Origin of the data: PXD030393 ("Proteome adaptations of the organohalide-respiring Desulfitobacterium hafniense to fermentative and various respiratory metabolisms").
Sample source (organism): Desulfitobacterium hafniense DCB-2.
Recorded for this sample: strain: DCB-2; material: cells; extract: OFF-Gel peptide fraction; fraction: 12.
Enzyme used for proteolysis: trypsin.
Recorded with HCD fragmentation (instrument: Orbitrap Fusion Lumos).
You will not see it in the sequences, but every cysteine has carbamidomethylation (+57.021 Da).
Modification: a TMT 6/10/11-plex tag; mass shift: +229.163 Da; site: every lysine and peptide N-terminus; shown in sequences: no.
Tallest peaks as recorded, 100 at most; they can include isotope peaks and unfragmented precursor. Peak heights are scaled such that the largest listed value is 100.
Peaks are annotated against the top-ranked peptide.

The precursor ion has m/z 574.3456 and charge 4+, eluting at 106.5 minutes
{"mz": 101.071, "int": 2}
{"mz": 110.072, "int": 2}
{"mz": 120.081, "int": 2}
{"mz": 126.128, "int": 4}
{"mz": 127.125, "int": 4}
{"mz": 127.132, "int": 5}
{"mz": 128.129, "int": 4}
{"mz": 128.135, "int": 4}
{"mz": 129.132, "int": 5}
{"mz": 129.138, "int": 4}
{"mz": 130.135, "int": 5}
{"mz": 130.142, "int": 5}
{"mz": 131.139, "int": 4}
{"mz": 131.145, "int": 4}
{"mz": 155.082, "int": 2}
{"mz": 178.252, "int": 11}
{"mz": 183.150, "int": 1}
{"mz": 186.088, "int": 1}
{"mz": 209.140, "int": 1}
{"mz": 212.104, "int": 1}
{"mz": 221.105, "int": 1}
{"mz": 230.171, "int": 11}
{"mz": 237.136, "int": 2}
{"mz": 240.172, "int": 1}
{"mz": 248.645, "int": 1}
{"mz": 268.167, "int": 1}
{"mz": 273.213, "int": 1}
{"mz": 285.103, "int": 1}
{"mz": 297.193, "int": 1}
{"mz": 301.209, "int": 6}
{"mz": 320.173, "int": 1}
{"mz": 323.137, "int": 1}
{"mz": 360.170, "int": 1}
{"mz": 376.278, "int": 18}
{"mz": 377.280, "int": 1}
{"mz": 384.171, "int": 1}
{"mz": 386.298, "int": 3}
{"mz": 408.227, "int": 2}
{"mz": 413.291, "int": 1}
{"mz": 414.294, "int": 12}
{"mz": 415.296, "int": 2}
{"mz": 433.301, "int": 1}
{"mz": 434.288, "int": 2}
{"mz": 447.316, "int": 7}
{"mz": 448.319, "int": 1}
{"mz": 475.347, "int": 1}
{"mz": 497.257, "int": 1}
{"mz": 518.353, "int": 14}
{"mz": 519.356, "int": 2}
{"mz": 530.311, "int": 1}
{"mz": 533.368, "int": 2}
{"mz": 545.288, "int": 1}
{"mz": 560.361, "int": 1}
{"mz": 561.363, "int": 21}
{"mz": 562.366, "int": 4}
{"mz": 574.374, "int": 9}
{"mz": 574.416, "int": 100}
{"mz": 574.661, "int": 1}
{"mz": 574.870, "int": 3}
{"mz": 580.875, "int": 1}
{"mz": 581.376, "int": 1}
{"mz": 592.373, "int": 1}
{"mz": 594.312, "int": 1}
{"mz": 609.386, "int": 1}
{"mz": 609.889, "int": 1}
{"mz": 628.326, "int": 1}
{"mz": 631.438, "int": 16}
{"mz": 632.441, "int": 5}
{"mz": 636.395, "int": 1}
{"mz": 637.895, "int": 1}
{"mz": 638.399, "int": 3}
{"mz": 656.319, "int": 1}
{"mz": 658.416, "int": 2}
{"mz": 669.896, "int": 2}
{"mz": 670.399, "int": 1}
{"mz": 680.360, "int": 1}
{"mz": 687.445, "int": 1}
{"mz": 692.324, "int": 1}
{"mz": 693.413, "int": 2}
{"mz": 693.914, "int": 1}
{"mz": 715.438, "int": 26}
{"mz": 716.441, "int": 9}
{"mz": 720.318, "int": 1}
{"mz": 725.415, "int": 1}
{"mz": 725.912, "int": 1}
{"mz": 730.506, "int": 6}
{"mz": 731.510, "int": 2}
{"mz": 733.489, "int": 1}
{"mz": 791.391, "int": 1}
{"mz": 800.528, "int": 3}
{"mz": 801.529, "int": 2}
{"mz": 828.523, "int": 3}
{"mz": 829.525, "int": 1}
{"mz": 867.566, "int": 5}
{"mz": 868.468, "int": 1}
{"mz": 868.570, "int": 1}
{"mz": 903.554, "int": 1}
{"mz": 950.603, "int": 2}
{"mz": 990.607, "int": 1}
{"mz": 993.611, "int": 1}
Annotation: 376.278 y1 +K; 447.316 y2 +A; 518.353 y3 +A; 631.438 y4 +I; 730.506 y5 +V; 867.566 y6 +H; 434.288 y6^2; 669.896 y11^2; 301.209 b1 +A; 414.294 b2 +I; 561.363 b3 +F; 658.416 b4 +P; 715.438 b5 +G; 828.523 b6 +I; 950.603 y7-64; 637.895 y11-64^2; 725.415 y12-17^2; 273.213 a1; 386.298 a2; 533.368 a3; 687.445 a5; 800.528 a6; 155.082 int PG; 186.088 int QG; 209.140 int HV-28; 212.104 int GGP; 237.136 int HV; 268.167 int PGI; 285.103 int M[+15.9949]H; 384.171 int M[+15.9949]HV; 497.257 int LM[+15.9949]HV; 594.312 int PLM[+15.9949]HV; 101.071 Imm-Q; 110.072 Imm-H; 120.081 Imm-F; 230.171 intact tag; 126.128 reporter; 127.125 reporter; 127.132 reporter; 128.129 reporter; 128.135 reporter; 129.132 reporter; 129.138 reporter; 130.135 reporter; 130.142 reporter; 131.139 reporter; 131.145 reporter; 377.280 y1 isotope; 415.296 b2 isotope; 448.319 y2 isotope; 519.356 y3 isotope; 562.366 b3 isotope; 632.441 y4 isotope; 670.399 y11^2 isotope; 716.441 b5 isotope; 725.912 y12-17^2 isotope; 731.510 y5 isotope; 801.529 a6 isotope; 829.525 b6 isotope; 868.570 y6 isotope
Suggested sequence: AIFPGIQGGPLM[+15.9949]HVIAAK (prob. 0.99)
Modified residues: oxidation on M12
Calculated monoisotopic mass: 2293.3386 Da
Precursor mass error: +6.4 ppm
Explained intensity: 61%
Source protein: Serine hydroxymethyltransferase (glyA, B8FZ69)
Protein's organism: Desulfitobacterium hafniense
Neutral mass: 2293.353 Da
Order not fixed by the main ion series: G8-M12